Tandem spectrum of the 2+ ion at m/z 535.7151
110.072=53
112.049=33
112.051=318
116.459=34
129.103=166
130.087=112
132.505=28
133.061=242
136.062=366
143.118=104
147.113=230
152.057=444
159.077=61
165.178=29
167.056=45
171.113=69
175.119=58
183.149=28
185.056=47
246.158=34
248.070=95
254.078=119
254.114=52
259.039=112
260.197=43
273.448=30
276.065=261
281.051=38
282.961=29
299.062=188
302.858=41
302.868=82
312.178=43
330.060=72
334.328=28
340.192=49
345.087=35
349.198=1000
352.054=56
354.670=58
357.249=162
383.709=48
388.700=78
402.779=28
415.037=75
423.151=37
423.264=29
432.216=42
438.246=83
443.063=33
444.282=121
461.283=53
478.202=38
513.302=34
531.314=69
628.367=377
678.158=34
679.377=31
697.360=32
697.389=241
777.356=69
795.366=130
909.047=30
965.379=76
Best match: DC(cam)S(ph)PSSPLK, 99%
PTMs: carbamidomethylation on C2 and phosphorylation on S3
Cleavages seen: 8 of 8
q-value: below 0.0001
Organism: Homo sapiens
Precursor neutral mass: 1069.416 Da
Residues whose order the peaks leave open: none
Fragment ions: y_1-H2O at 129.10 | y_1-NH3 at 130.09 | y_1 at 147.11 | a_2 at 248.07 | y_2 at 260.20 | b_2 at 276.07 | b_3-H3PO4 at 345.09 | y_7-H3PO4++ at 349.20 | y_3 at 357.25 | b_3 at 443.06 | y_4 at 444.28 | y_8++ at 478.20 | y_5-H2O at 513.30 | y_5 at 531.31 | y_6 at 628.37 | y_7-H3PO4 at 697.39 | y_7-H2O at 777.36 | y_7 at 795.37

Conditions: organism=Homo sapiens. Conditions of this sample: material: brain tissue, entorhinal cortex; clinical group: Alzheimer's disease (Braak stage III-IV); extract: Fe(III)-IMAC phosphopeptide enrichment. Proteolysis was carried out with trypsin. Note that the data were acquired on Q Exactive HF with HCD fragmentation.